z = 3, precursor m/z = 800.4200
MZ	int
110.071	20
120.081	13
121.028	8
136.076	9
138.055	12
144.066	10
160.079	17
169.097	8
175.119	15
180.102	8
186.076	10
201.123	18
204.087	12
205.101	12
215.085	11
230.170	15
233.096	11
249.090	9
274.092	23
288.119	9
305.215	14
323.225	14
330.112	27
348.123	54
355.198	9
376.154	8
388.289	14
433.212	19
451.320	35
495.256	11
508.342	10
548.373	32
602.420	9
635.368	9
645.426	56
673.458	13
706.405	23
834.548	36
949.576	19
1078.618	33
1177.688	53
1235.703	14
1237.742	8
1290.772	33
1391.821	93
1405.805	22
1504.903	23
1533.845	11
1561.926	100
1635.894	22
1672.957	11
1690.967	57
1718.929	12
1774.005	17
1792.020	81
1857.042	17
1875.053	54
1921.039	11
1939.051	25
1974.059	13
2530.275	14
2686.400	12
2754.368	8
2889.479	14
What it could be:
1) MTDIM[Oxidation]TEGITIVEDINK[TMTpro]R: 0.99
Modified residues: oxidation on M5 and a TMTpro tag on K17
Formula: C95[13C]7H176N24[15N]2O35S2
Monoisotopic mass: 2398.2408 Da
Precursor error: -1.1 ppm
Intensity explained: 58%
Backbone bonds with an ion: 14 of 17
Protein: Syntaxin-binding protein 1 (Stxbp1, P61765)
Observed mass: 2398.238 Da
Stretches of unproven order: M1-T2, I15-K17
Peak annotations: 1561.926 (y11+), 1391.821 (y9+), 1792.020 (y13+), 1690.967 (y12+), 1875.053 (y14-CH4SO+), 348.123 (b3+), 1177.688 (y7+), 834.548 (y4+), 1078.618 (y6+), 1290.772 (y8+), 330.112 (b3-H2O+), 1939.051 (y14+), 1504.903 (y10+), 949.576 (y5+), 1774.005 (y13-H2O+), 175.119 (y1+), 305.215 (whole tag), 205.101 (a2+), 1921.039 (y14-H2O+), 233.096 (b2+), 215.085 (b2-H2O+), 1672.957 (y12-H2O+), 249.090 (internal-M[Oxidation]T), 288.119 (internal-TEG), 376.154 (internal-DIM[Oxidation])

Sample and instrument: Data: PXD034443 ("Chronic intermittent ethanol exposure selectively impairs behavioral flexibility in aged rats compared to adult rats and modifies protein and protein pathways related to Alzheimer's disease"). The analysed material came from Rattus norvegicus. Sample details: material: hippocampus; time: young adult (8 weeks old at start); tmt mix: ethanol gavage and water gavage rats; fraction: 19. Proteolysis was carried out with trypsin. The instrument was Q Exactive HF.